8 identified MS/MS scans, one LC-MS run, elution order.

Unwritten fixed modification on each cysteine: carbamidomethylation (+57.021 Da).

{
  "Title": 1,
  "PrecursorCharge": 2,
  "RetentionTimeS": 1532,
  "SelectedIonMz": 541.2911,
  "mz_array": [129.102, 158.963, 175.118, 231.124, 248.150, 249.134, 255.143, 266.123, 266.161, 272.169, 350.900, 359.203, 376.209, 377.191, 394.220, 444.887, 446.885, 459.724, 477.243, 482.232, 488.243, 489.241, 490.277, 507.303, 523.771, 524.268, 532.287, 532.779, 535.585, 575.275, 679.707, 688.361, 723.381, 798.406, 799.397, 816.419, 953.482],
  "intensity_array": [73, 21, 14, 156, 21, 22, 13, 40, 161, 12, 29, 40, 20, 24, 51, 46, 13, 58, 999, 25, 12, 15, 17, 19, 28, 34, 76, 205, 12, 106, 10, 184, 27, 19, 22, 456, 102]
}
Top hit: KHQLSESPR - very high, 99%
PTMs: none
Theoretical neutral mass: 1080.5676 Da
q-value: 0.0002
Source protein: Elongator complex protein 3 (elp3, O14023)
Species: Schizosaccharomyces pombe
Measured neutral mass: 1080.568 Da
Order not shown by the fragments: none
Ions assigned:
y1	175.118
y2	272.169
y3	359.203
y4	488.243
y5	575.275
y6	688.361
y7	816.419
y8	953.482
y8 2+	477.243
b2	266.161
b3	394.220
b4	507.303
b6	723.381
y2-NH3	255.143
y7-H2O	798.406
y7-NH3	799.397
b2-H2O	248.150
b2-NH3	249.134
b3-H2O	376.209
b3-NH3	377.191
b4-NH3	490.277
p-H2O 2+	532.287
p-NH3 2+	532.779
HQ internal	266.123

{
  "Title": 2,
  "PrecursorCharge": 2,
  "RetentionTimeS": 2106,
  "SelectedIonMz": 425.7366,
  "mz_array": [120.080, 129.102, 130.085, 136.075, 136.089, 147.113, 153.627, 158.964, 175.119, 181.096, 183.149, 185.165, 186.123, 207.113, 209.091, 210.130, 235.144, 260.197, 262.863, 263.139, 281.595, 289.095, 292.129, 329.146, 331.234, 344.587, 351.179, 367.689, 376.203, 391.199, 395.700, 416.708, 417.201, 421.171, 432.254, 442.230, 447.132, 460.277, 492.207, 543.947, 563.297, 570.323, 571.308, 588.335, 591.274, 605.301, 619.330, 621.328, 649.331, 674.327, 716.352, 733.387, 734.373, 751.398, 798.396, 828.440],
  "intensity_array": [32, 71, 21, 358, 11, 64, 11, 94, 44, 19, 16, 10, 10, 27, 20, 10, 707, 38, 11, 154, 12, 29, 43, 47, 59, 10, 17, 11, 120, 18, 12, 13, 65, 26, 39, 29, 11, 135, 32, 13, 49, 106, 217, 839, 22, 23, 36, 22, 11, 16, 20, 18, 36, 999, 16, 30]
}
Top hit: VYQEALK - very high, 99%
PTMs: none
Theoretical neutral mass: 849.4596 Da
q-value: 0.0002
Source protein: Pre-mRNA-splicing factor cwf4 (cwf4, P87312)
Species: Schizosaccharomyces pombe
Measured neutral mass: 849.459 Da
Order not shown by the fragments: none
Ions assigned:
y1	147.113
y2	260.197
y3	331.234
y4	460.277
y5	588.335
y6	751.398
y6 2+	376.203
b2	263.139
b3	391.199
b5	591.274
y1-H2O	129.102
y1-NH3	130.085
y5-H2O	570.323
y5-NH3	571.308
y6-H2O	733.387
y6-NH3	734.373
y6-NH3 2+	367.689
a2	235.144
YQ internal	292.129
QEA internal	329.146
YQE internal	421.171
QEAL internal	442.230
YQEA internal	492.207
imm. Y	136.075

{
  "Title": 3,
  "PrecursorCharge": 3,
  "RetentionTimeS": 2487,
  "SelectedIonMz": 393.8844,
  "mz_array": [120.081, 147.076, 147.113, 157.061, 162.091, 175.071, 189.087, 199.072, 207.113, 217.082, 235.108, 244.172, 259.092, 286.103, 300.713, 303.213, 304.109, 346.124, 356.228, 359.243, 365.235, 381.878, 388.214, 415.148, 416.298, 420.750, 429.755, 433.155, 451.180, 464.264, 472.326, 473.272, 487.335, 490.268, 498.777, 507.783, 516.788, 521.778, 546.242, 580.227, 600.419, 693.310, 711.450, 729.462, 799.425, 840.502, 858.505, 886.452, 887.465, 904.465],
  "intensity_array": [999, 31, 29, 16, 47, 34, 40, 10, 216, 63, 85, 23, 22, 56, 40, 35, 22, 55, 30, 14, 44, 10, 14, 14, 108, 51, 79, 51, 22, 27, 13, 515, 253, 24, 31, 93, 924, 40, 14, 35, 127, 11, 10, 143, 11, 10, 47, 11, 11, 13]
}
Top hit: FSSEELALRK - very high, 99%
PTMs: none
Theoretical neutral mass: 1178.6295 Da
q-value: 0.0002
Source protein: Pre-mRNA-splicing factor ATP-dependent RNA helicase-like protein cdc28 (cdc28, Q10752)
Species: Schizosaccharomyces pombe
Measured neutral mass: 1178.631 Da
Order not shown by the fragments: none
Ions assigned:
y1	147.113
y2	303.213
y3	416.298
y4	487.335
y4 2+	244.172
y5	600.419
y5 2+	300.713
y6	729.462
y6 2+	365.235
y7	858.505
y7 2+	429.755
y8 2+	473.272
y9 2+	516.788
b2	235.108
b4	451.180
b5	580.227
b6	693.310
y6-H2O	711.450
y6-H2O 2+	356.228
y7-H2O 2+	420.750
y8-H2O 2+	464.264
y9-H2O 2+	507.783
a2	207.113
SS-CO internal	147.076
SS-H2O internal	157.061
SS internal	175.071
SE-CO internal	189.087
SE-H2O internal	199.072
SE internal	217.082
EE internal	259.092
SEE internal	346.124
SSEE internal	433.155
imm. F	120.081

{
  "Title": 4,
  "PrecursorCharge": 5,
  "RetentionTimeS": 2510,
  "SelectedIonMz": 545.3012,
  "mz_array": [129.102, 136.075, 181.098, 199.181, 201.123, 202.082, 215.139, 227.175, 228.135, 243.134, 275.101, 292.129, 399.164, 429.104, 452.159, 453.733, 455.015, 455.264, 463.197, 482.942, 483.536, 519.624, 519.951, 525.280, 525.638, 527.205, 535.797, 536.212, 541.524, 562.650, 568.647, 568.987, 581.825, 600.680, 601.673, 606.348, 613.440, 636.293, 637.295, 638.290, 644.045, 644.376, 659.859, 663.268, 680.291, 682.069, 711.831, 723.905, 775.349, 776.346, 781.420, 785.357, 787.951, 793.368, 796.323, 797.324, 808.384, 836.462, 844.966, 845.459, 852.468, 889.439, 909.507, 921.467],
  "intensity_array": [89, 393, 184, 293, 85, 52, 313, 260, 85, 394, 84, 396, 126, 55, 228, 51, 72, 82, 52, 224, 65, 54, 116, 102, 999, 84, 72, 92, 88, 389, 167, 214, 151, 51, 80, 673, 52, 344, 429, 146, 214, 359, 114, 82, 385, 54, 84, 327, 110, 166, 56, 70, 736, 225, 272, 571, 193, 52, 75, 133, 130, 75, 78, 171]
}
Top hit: LNSSYDLLIEPQSHETPGKPLKKK - high, 90%
PTMs: none
Theoretical neutral mass: 2721.4701 Da
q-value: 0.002
Source protein: Pre-mRNA-splicing factor ATP-dependent RNA helicase-like protein cdc28 (cdc28, Q10752)
Species: Schizosaccharomyces pombe
Measured neutral mass: 2721.470 Da
Order not shown by the fragments: L1-N2, S3-D6, P11-K19, P20-K24
Ions assigned:
y5	613.440
y14 2+	787.951
y14 3+	525.638
y15 2+	852.468
y15 3+	568.647
y16 3+	606.348
y17 3+	644.045
b2	228.135
b6	680.291
b7	793.368
y1-H2O	129.102
b6-NH3	663.268
b7-H2O	775.349
b7-NH3	776.346
b8-NH3	889.439
imm. Y	136.075
y15 3+ M+1	568.987
y17 3+ M+1	644.376

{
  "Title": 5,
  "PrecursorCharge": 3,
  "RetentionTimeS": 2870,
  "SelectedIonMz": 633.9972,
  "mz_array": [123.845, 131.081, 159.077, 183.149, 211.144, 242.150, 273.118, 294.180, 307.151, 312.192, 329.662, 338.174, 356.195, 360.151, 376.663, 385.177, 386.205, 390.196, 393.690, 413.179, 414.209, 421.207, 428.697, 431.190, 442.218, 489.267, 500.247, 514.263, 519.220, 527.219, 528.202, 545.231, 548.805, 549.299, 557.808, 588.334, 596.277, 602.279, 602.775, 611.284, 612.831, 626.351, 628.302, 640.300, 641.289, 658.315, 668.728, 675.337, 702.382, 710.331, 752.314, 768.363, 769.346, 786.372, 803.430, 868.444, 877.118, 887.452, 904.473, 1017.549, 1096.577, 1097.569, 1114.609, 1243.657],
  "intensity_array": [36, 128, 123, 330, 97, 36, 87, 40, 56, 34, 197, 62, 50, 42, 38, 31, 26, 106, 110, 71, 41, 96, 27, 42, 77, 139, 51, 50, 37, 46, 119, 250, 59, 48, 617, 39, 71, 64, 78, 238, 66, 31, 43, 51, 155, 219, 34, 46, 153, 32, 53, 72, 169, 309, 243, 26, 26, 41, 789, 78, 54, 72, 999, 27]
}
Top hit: SANSANLQPITTNVVNEK - very high, 99%
PTMs: none
Theoretical neutral mass: 1898.9698 Da
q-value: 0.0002
Source protein: Pre-mRNA-splicing factor cwf28 (cwf28, O43031)
Species: Schizosaccharomyces pombe
Measured neutral mass: 1898.970 Da
Order not shown by the fragments: S1-A2, N16-K18
Ions assigned:
y3	390.196
y4	489.267
y5	588.334
y6	702.382
y7	803.430
y8	904.473
y9	1017.549
y10	1114.609
y10 2+	557.808
b2	159.077
b3	273.118
b4	360.151
b5	431.190
b6	545.231
b7	658.315
b8	786.372
b11	1097.569
y8-NH3	887.452
y10-H2O 2+	548.805
y10-NH3 2+	549.299
y11-H2O 2+	612.831
b5-H2O	413.179
b6-H2O	527.219
b6-NH3	528.202
b7-H2O	640.300
b7-NH3	641.289
b8-H2O	768.363
b8-NH3	769.346
a2	131.081
PI-CO internal	183.149
PI internal	211.144
LQ internal	242.150
PIT-H2O internal	294.180
PIT internal	312.192
NLQ internal	356.195
SANL internal	386.205
PITTNV internal	626.351

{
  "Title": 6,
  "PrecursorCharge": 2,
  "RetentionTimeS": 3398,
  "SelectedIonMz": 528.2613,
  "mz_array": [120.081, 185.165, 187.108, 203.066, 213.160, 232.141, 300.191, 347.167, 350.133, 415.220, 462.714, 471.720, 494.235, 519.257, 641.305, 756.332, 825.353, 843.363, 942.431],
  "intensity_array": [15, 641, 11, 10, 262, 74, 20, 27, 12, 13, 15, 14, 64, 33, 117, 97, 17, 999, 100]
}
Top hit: LVSDFFDGR - very high, 99%
PTMs: none
Theoretical neutral mass: 1054.5084 Da
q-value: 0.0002
Source protein: Ribosome-associated molecular chaperone sks2 (sks2, Q10284)
Species: Schizosaccharomyces pombe
Measured neutral mass: 1054.508 Da
Order not shown by the fragments: G8-R9
Ions assigned:
y2	232.141
y3	347.167
y4	494.235
y5	641.305
y6	756.332
y7	843.363
y8	942.431
y8 2+	471.720
b2	213.160
b3	300.191
b4	415.220
y7-H2O	825.353
y8-H2O 2+	462.714
a2	185.165
p-H2O 2+	519.257
VS internal	187.108
SD internal	203.066
SDF internal	350.133
imm. F	120.081

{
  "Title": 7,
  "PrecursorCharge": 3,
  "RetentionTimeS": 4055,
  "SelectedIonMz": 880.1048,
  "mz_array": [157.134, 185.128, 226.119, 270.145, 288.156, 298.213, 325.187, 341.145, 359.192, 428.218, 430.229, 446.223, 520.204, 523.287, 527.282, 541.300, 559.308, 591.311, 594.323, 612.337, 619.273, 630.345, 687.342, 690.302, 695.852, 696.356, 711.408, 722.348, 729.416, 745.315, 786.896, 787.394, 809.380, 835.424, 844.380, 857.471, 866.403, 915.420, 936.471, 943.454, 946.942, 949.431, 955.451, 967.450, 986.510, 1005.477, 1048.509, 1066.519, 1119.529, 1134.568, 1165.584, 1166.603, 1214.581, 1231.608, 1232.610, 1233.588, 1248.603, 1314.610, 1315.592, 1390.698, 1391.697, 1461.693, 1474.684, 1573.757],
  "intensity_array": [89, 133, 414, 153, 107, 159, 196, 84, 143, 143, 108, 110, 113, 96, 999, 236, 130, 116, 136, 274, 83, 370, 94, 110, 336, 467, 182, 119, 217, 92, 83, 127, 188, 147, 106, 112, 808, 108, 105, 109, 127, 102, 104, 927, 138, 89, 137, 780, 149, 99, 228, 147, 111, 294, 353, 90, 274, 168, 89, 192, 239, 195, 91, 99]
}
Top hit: STVASLAVQEFDPQVVTGSMDSTIR - very high, 99%
PTMs: none
Theoretical neutral mass: 2637.2956 Da
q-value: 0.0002
Source protein: Pre-mRNA-splicing factor prp5 (prp5, O13615)
Species: Schizosaccharomyces pombe
Measured neutral mass: 2637.293 Da
Order not shown by the fragments: S1-V3, F11-D12, P13-Q14, D21-R25
Ions assigned:
y5	591.311
y6	722.348
y7	809.380
y8	866.403
y9	967.450
y10	1066.519
y11	1165.584
y13	1390.698
y13 2+	695.852
y17 2+	955.451
b3	288.156
b4	359.192
b5	446.223
b6	559.308
b7	630.345
b8	729.416
b9	857.471
b10	986.510
b12	1248.603
y9-H2O	949.431
y10-H2O	1048.509
y13-NH3 2+	687.342
y17-NH3 2+	946.942
b3-H2O	270.145
b5-H2O	428.218
b6-H2O	541.300
b7-H2O	612.337
b8-H2O	711.408
LA-CO internal	157.134
LA internal	185.128
PQ internal	226.119
PQV internal	325.187
DPQ internal	341.145
QEFD internal	520.204
y13 2+ M+1	696.356
y13 M+1	1391.697

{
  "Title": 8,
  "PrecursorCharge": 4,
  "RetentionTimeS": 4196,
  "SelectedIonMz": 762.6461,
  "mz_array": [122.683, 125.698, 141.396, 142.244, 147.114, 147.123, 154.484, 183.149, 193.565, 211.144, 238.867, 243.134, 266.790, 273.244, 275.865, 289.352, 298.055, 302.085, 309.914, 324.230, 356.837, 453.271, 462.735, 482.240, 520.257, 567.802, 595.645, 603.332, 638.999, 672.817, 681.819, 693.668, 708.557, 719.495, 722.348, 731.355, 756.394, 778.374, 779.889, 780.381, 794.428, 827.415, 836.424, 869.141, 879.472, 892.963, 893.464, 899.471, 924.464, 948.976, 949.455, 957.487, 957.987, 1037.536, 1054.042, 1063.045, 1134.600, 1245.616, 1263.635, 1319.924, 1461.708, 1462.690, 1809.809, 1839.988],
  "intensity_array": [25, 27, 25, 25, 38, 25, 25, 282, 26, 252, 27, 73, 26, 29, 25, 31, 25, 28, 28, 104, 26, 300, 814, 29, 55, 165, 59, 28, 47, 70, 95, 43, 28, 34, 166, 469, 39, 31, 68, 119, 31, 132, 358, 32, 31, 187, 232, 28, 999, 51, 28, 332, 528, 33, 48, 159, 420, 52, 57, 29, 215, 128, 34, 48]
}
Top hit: YKDDEHIVNFTVPLLEPLPPCYFIK - high, 90%
PTMs: only the fixed ones
Theoretical neutral mass: 3046.5514 Da
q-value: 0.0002
Source protein: Pre-mRNA-splicing factor brr2 (brr2, Q9UT24)
Species: Schizosaccharomyces pombe
Measured neutral mass: 3046.555 Da
Order not shown by the fragments: Y1-T11, P20-I24
Ions assigned:
y1	147.114
y6	827.415
y7	924.464
y7 2+	462.735
y8	1037.536
y9	1134.600
y9 2+	567.802
y10	1263.635
b11 2+	681.819
b12	1461.708
b12 2+	731.355
b13 2+	779.889
b13 3+	520.257
b14 2+	836.424
b15 2+	892.963
b15 3+	595.645
b16 2+	957.487
b11-H2O 2+	672.817
b12-H2O 2+	722.348
b16-NH3 2+	948.976
b18-NH3 2+	1054.042
PL-CO internal	183.149
PL internal	211.144
LE internal	243.134
PLL internal	324.230
PLLE internal	453.271
b15 2+ M+1	893.464
b16 2+ M+1	957.987

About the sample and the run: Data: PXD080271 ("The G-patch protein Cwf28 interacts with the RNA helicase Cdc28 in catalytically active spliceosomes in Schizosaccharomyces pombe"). The sample originates from Schizosaccharomyces pombe. Sample details: strain: h- cwf28-TAP::KanMX4; genotype: Cwf28 C-terminally TAP-tagged; material: tandem affinity purification eluate from cells; treatment: bait: Cwf28-TAP; medium: YE + 5S, 32 °C; extract: tandem affinity purification, tryptic digest. Protease used: trypsin. The fragmentation method was HCD, and the measurements were made on LTQ Orbitrap Elite.